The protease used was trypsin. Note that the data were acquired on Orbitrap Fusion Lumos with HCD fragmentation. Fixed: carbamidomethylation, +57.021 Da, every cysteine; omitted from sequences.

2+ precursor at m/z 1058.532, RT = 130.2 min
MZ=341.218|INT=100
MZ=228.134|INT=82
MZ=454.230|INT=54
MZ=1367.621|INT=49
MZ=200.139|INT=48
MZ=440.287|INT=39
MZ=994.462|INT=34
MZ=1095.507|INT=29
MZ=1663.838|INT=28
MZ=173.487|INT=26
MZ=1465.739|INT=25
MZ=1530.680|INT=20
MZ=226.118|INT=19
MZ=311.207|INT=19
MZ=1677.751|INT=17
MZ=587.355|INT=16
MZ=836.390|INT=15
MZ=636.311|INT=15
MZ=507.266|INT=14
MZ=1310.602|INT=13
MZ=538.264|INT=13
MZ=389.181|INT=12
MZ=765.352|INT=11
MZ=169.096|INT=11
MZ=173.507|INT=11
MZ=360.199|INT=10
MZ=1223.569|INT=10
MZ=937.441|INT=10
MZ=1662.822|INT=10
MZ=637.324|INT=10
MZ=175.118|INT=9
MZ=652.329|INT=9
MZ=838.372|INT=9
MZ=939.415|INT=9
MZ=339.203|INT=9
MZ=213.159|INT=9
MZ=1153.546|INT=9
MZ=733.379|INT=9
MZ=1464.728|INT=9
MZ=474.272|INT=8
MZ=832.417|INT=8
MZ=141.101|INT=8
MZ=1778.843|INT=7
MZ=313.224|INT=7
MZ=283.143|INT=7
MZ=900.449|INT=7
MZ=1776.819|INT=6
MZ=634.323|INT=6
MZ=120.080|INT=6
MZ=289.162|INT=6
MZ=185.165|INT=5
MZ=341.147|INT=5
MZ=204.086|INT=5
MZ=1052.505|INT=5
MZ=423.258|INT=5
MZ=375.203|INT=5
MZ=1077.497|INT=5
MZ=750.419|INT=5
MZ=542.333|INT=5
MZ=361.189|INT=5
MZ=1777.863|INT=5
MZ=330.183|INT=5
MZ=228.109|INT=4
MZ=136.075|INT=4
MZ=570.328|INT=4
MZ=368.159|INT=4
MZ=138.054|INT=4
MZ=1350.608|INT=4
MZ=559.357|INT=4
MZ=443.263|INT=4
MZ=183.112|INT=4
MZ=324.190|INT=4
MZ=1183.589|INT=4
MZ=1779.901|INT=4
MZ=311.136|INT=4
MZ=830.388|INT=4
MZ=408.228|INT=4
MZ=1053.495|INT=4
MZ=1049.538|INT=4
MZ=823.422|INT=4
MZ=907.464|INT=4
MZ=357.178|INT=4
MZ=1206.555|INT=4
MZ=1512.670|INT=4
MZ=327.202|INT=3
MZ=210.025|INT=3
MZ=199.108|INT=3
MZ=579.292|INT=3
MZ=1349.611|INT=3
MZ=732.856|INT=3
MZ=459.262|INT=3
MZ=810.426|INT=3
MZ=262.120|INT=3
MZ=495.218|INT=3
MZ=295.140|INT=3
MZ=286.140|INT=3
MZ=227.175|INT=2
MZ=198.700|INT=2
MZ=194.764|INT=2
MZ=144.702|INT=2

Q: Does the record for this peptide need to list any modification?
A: No modifications to list.

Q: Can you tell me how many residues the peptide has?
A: The peptide is 20 residues long.

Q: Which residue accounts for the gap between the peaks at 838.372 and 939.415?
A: Difference 101.043, in line with threonine (T) (residue mass 101.048).

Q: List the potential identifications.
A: PAGIDPTPTLTLTGQDEFSR
P(correct): 99%

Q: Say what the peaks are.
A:
  120.080 F immonium
  141.101 a2
  169.096 b2
  175.118 y1
  226.118 b3
  311.207 a4
  339.203 b4
  454.230 b5
  538.264 y4
  634.323 b7-H2O
  652.329 b7
  832.417 b9-H2O
  838.372 y7
  939.415 y8
  1049.538 parent-H2O²⁺
  1052.505 y9
  1153.546 y10
  1464.728 y13
  1662.822 y15
  1777.863 y16

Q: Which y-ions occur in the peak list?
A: y1, y4, y7, y8, y9, y10, y13, y15 and y16.

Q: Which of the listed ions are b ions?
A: b2, b3, b4, b5 and b7.